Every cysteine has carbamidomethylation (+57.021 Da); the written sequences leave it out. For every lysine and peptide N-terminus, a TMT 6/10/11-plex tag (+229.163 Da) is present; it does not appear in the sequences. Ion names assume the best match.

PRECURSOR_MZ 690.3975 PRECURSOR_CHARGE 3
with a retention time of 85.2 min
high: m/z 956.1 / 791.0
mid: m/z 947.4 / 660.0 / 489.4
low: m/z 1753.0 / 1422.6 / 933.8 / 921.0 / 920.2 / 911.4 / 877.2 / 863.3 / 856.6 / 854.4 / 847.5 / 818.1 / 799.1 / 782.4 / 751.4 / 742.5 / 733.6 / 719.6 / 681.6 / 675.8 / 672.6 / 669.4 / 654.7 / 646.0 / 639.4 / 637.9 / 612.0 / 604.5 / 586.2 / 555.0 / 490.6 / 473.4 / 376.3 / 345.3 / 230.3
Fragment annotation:
  791.0 b9^2
  489.4 y2
  660.0 b7^2
  669.4 b4-H2O
  863.3 y10^2
  854.4 y10-H2O^2 or y10-NH3^2
  742.5 y8^2
  345.3 b1
  799.1 y9^2
  490.6 y2 iso1
  376.3 y1
  604.5 y3
  473.4 b2
  751.4 y4
  555.0 y5^2
  612.0 y6^2
Best match: DQLTCNKFDLK
Match probability: 0.99
Alternative assignments: none
Elemental formula: C83[13C]12H156N19[15N]3O26S; Monoisotopic mass: 2068.1595 Da; Share of listed intensity explained: 47%; Bond coverage: 9 of 10; From protein: Complement C3 (C3, P01024); Protein positions: 1354-1364; Species: Homo sapiens; Order not shown by the fragments: T4-C5

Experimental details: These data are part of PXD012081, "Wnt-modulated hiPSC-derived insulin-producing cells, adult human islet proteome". The analysed material came from Homo sapiens. Experimental condition: run type: fraction series; material: hiPSC-derived pancreatic endocrine cells and adult pancreatic islets (mixed in TMT pool); extract: basic pH reversed-phase peptide fraction. Proteolysis: trypsin. The fragmentation method was CID, and the measurements were made on Orbitrap Fusion. Expect fragment mass errors of up to 0.5 m/z.